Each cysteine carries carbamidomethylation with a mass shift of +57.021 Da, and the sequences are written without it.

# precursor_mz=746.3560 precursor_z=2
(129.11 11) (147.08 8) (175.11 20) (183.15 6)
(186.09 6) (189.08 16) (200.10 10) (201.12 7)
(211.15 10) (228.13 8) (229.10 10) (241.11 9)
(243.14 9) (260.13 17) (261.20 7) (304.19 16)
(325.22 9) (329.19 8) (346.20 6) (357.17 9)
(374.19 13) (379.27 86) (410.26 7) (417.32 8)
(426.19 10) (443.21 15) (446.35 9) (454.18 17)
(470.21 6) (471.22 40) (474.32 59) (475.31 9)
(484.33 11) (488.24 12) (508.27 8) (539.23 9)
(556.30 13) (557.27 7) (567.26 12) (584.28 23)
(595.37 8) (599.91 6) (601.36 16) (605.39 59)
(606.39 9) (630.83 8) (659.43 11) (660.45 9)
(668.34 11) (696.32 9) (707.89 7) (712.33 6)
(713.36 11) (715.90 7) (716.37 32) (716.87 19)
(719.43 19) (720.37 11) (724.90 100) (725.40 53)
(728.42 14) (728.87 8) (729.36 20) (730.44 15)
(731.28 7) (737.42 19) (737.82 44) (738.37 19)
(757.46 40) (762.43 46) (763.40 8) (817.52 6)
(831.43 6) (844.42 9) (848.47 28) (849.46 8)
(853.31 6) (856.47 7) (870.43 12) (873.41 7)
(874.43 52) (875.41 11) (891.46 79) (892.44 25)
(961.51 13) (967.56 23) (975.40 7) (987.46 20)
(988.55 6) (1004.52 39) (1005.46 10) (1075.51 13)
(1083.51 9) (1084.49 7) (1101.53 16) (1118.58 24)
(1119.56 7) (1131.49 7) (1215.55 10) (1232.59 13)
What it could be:
  MGANNLER(cit)MGLER	0.90
Modified residues: citrullination on R8 | Chemical formula: C59H102N20O21S2 | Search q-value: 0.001 | Protein's organism: Homo sapiens | Neutral mass: 1490.697 Da
Fragment ions:
y1 175.11
y2 304.19
y3 417.32
y4 474.32
y5 605.39
y6 762.43
y7 891.46
y7++ 446.35
y8 1004.52
y9 1118.58
y10 1232.59
b2 189.08
b3 260.13
b4 374.19
b5 488.24
b6 601.36
b10 1075.51
y7-H2O 873.41
y7-NH3 874.43
y9-NH3 1101.53
y10-NH3 1215.55
b4-NH3 357.17
b5-H2O 470.21
b5-NH3 471.22
b6-NH3 584.28
b7-H2O 712.33
b7-NH3 713.36
b8-NH3 870.43
a4 346.20
prec-H2O++ 737.42
y4 iso1 475.31
y5 iso1 606.39
y6 iso1 763.40
y7-NH3 iso1 875.41
y7 iso1 892.44
y8 iso1 1005.46
y9 iso1 1119.56

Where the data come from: Sampled organism(s): Homo sapiens. The protein sample was treated with trypsin for digestion. Instrument and fragmentation method: Orbitrap Fusion Lumos, HCD. Fragment tolerance: 0.5 m/z.